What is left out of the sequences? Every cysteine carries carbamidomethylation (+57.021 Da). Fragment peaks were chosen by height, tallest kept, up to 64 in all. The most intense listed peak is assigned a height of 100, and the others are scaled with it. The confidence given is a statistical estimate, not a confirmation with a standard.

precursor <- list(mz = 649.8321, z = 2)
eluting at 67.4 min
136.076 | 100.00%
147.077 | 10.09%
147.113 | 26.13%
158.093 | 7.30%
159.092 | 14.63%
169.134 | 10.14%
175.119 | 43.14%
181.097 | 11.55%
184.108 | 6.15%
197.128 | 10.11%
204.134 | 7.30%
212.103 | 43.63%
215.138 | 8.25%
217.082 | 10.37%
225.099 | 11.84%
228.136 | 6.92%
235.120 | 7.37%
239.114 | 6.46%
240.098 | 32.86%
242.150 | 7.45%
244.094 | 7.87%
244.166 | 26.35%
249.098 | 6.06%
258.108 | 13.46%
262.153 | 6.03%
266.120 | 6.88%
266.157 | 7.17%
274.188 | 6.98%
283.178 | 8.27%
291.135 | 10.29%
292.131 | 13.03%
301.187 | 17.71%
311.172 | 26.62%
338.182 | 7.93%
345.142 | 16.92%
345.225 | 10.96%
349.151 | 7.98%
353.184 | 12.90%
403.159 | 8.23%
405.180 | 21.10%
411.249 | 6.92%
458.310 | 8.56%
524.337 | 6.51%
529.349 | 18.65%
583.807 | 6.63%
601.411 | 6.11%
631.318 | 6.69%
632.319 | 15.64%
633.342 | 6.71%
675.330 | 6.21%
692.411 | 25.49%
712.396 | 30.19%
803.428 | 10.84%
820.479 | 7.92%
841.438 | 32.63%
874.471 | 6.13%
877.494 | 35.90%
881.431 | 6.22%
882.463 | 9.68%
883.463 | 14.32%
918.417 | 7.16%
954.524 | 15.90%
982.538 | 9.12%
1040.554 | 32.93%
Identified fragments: 175.119 y1; 411.249 y3; 524.337 y4; 712.396 y6; 841.438 y7; 954.524 y8; 217.082 b2; 345.142 b3; 158.093 y1-NH3
Possible identities:
#1 TDQLEGMLVHR 0.95
Chemical formula: C54H91N17O18S
Precursor error: +3.7 ppm
Explained intensity: 18%
Cleavages seen: 7 of 10
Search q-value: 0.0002
Precursor neutral mass: 1297.650 Da
Likely also present: EQYGQYALAVR, 2+, precursor 649.33. Ions: 258.108 b2; 274.188 y2; 345.225 y3; 458.310 y4; 529.349 y5; 692.411 y6; 877.494 y8; 1040.554 y9

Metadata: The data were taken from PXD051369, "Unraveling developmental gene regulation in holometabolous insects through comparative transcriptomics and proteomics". Species: Bombyx mori. Conditions of this sample: material: whole animal; time: egg, freshly laid (white); stage: egg. Digestion enzyme: trypsin. Spectra were acquired by HCD fragmentation; the instrument was Orbitrap Exploris 480.